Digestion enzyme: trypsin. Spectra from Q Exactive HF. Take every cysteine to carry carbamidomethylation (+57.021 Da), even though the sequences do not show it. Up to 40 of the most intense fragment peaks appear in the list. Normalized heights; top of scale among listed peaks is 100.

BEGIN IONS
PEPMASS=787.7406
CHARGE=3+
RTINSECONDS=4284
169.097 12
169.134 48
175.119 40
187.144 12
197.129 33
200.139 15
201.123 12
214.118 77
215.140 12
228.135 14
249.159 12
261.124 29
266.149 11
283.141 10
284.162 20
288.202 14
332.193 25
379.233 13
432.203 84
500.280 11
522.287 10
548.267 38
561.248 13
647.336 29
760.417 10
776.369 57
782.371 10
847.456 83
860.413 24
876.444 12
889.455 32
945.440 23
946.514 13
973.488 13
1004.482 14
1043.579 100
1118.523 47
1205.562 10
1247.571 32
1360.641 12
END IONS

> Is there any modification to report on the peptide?
Yes, specifically oxidation on M3.

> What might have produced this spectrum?
1. YLM(ox)KTEYPYLPVSIVSEGQK: very strong, 99%

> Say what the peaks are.
- 249.16: a2
- 266.15: PVS-H2O internal
- 284.16: PVS internal
- 332.19: y3
- 522.29: y10^2
- 548.27: y5
- 647.34: y6
- 760.42: y7
- 782.37: b6
- 847.46: y8
- 945.44: b7
- 946.51: y9
- 1043.58: y10
- 1205.56: b9

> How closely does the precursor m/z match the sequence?
The m/z calculates to 787.7397, so the error is +1.1 ppm.

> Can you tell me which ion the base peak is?
You are looking at y10 at m/z 1043.579, which corresponds to the last 10 residues (PVSIVSEGQK), charge 1+.